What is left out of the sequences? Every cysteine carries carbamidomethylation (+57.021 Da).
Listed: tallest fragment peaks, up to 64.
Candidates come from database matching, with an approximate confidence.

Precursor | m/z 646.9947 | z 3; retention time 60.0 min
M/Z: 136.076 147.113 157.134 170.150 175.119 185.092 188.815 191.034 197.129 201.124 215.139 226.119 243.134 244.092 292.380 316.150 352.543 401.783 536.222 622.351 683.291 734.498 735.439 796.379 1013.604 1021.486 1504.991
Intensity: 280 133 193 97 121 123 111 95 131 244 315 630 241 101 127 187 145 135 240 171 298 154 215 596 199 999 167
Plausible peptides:
* ELLSGFVTAPQIFCSNR | strong, 90%
PTMs: only the fixed ones | Mass error: -2.4 ppm | Share of listed intensity explained: 57% | Backbone bonds with an ion: 6 of 16 | Measured neutral mass: 1937.962 Da | Order not fixed by the main ion series: E1-L2, L3-A9, P10-Q11, C14-N16
Explained peaks:
m/z 175.119: y1
m/z 201.124: internal LS
m/z 215.139: a2
m/z 226.119: internal PQ
m/z 243.134: b2
m/z 536.222: y4
m/z 683.291: y5
m/z 796.379: y6
m/z 1021.486: y8

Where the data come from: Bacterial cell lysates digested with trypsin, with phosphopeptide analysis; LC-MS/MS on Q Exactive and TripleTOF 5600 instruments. Digestion protease: trypsin.